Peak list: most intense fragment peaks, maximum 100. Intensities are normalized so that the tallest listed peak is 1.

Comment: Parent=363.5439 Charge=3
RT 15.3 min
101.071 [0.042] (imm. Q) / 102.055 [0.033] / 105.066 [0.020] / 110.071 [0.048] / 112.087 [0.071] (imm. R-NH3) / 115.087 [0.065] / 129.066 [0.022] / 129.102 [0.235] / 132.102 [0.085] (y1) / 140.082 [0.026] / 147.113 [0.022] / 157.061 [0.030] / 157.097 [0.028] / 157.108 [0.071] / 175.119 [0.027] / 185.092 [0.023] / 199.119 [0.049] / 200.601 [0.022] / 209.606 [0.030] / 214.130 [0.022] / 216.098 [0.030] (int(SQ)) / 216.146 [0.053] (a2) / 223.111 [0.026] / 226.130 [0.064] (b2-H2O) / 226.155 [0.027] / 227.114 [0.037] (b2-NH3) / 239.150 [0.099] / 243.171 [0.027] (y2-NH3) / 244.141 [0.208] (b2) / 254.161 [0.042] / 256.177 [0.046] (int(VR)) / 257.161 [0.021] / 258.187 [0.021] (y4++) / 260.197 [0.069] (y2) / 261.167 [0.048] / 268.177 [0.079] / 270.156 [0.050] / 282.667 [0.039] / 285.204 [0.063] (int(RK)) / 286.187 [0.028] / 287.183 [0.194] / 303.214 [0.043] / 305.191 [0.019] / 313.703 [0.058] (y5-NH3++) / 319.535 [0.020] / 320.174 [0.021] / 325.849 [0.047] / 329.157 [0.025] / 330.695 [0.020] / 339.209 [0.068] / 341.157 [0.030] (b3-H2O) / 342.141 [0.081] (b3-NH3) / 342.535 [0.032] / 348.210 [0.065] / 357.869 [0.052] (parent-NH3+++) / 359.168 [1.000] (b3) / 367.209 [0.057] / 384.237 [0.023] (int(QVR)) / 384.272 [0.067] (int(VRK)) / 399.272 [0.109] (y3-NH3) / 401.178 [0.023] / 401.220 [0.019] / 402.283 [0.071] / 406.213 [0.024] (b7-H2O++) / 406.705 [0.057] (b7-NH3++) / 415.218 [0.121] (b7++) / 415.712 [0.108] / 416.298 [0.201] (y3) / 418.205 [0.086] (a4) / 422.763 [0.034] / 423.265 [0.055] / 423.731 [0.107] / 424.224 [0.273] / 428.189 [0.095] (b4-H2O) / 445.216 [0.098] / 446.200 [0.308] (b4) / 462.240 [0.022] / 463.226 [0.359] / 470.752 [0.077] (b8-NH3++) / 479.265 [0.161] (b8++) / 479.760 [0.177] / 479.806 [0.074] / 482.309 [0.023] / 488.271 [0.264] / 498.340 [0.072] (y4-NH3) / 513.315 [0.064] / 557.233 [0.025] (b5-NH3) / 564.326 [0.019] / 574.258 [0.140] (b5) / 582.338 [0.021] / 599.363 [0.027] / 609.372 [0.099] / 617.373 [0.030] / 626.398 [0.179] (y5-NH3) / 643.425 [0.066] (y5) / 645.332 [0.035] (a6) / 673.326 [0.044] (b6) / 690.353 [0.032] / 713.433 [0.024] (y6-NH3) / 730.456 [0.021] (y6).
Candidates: {"RSDSQVRKL": "99%"}
Modifications: none; Formula: C44H81N17O15; Calculated mass: 1087.6098 Da; Error: +0.1 ppm; Share of listed intensity explained: 51%; Cleavages seen: 7 of 8; Organism: Homo sapiens; Neutral mass: 1087.610 Da; Residues whose order the peaks leave open: R1-S2

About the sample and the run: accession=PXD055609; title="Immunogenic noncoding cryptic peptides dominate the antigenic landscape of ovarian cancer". The specimen is from Homo sapiens. The study asks whether HLA class I presents immunogenic cryptic peptides from noncoding genomic regions in ovarian cancer. HLA-I immunopeptidomics combined with RNA sequencing was applied to five metastatic ovarian tumors, and prioritized cryptic peptides were tested for stimulation of autologous CD8+ T cells. Conditions of this sample: clinical group: metastatic ovarian cancer; extract: HLA class I immunopeptidome. The peptides went into the measurement without being digested by a protease. Recorded with HCD fragmentation (instrument: Orbitrap Eclipse).